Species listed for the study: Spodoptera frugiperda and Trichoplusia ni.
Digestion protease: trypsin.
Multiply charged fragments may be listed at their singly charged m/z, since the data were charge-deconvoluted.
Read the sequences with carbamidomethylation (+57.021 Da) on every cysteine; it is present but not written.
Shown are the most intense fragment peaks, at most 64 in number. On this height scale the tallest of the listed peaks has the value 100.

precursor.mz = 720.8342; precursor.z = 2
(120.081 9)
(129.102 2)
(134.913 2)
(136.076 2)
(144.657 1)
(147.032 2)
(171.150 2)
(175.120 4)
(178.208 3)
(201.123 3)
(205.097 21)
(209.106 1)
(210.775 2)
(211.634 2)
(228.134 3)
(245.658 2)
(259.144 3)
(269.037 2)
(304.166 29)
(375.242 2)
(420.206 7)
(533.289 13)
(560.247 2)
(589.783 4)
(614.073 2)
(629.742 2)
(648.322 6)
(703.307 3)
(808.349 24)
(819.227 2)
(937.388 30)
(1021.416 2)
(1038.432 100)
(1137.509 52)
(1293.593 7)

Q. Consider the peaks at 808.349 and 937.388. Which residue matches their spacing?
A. Gap: 129.039 | Match: glutamate (E) | Residue mass: 129.043

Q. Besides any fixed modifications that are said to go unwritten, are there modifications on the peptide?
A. No, none.

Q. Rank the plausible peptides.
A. FGVVTECDIMNR (0.99)

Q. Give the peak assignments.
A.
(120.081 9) imm(F)
(129.102 2) n/a
(134.913 2) n/a
(136.076 2) n/a
(144.657 1) n/a
(147.032 2) n/a
(171.150 2) n/a
(175.120 4) y1+
(178.208 3) n/a
(201.123 3) int VT
(205.097 21) b2+
(209.106 1) n/a
(210.775 2) n/a
(211.634 2) n/a
(228.134 3) n/a
(245.658 2) n/a
(259.144 3) n/a
(269.037 2) n/a
(304.166 29) b3+
(375.242 2) n/a
(420.206 7) y3+
(533.289 13) y4+
(560.247 2) y9-H2O++
(589.783 4) n/a
(614.073 2) n/a
(629.742 2) n/a
(648.322 6) y5+
(703.307 3) n/a
(808.349 24) y6+
(819.227 2) n/a
(937.388 30) y7+
(1021.416 2) y8-NH3+
(1038.432 100) y8+
(1137.509 52) y9+
(1293.593 7) y11+

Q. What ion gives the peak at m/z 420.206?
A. The peak at m/z 420.206 is assigned to y3+, which represents the last 3 residues (MNR), charge 1+.

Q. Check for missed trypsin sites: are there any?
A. Missed sites: 0.

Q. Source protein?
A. RNA-binding protein 4.1 isoform X1 (LOC118275408, A0A2H1V535, Spodoptera frugiperda), residues 28 to 39 (shared; other genes: 1).

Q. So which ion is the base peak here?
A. The ion y8+ accounts for m/z 1038.432: the last 8 residues (TECDIMNR), charge 1+.